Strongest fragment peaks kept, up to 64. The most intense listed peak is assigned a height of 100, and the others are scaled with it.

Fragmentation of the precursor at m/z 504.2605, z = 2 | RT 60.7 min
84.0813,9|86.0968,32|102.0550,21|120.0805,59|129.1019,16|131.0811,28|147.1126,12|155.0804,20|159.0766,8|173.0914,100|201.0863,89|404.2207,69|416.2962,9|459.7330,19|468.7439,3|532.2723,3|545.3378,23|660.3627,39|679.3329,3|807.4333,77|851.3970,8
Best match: AEFDEIRK
Posterior probability: 99%
Alternatives: none found
Modified residues: none | Elemental formula: C44H70N12O15 | Calculated monoisotopic mass: 1006.5084 Da | Precursor error: -1.9 ppm | Explained intensity: 89% | Cleavages seen: 6 of 7 | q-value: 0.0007 | Protein's organism: Pseudomonas putida | Neutral mass: 1006.506 Da
Ions assigned:
84.0813,9 imm K-NH3|86.0968,32 imm L/I|102.0550,21 imm E|120.0805,59 imm F|129.1019,16 y1-H2O|131.0811,28 n/a|147.1126,12 y1|155.0804,20 n/a|159.0766,8 n/a|173.0914,100 a2|201.0863,89 b2|404.2207,69 y6^2+|416.2962,9 y3|459.7330,19 y7-H2O^2+|468.7439,3 y7^2+|532.2723,3 n/a|545.3378,23 y4|660.3627,39 y5|679.3329,3 n/a|807.4333,77 y6|851.3970,8 n/a

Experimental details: The sample material stems from Pseudomonas putida KT2440. Sample conditions: strain: PaW85 (KT2440 isogenic); material: whole cells; genotype: rluA deletion; medium: M9 glucose + casamino acids; time: mid-log phase. Protease: trypsin. The spectra were recorded on LTQ Orbitrap XL.